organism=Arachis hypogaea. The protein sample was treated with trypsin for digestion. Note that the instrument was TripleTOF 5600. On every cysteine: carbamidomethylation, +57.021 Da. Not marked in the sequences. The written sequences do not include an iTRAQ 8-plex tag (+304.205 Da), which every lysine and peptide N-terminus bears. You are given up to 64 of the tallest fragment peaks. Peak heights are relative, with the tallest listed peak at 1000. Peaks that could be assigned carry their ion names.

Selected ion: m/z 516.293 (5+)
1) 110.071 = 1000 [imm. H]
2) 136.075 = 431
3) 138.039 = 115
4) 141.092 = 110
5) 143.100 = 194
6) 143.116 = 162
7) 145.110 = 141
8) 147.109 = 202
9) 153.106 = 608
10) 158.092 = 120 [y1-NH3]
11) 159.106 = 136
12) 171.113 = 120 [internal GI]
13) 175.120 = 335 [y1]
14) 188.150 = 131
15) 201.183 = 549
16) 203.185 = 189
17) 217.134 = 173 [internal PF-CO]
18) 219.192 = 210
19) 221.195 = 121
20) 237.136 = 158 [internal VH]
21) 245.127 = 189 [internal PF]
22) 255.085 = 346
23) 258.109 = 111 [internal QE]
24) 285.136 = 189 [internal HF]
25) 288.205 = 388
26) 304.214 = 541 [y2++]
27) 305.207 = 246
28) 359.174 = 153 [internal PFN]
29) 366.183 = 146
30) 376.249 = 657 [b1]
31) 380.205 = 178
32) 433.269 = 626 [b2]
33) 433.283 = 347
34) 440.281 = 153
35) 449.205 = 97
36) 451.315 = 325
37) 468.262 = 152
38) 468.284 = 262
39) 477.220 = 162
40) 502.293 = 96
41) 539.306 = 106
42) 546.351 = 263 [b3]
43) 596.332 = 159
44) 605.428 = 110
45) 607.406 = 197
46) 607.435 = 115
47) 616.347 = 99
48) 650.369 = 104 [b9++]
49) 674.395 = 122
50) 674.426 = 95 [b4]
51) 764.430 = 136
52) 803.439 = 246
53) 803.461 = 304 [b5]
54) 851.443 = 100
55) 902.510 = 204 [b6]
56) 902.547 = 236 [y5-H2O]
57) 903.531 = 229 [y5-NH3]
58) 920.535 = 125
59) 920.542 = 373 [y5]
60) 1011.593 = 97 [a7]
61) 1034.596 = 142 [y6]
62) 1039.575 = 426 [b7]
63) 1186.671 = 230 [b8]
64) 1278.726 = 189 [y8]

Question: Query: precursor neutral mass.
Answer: Mass (neutral) 2576.429 Da, computed as (m/z − 1.00728) × 5.

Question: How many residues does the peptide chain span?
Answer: A total of 17 residues.

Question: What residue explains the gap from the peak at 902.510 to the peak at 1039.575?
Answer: Peak-to-peak difference 137.065; matches histidine (H), residue mass 137.059.

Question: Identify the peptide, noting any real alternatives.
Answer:
1. AGIQEVHFLPFNPTDKR [99%]

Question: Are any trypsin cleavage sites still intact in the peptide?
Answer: n = 1; after K16.

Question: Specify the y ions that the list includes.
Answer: y1, y2, y5, y6 and y8.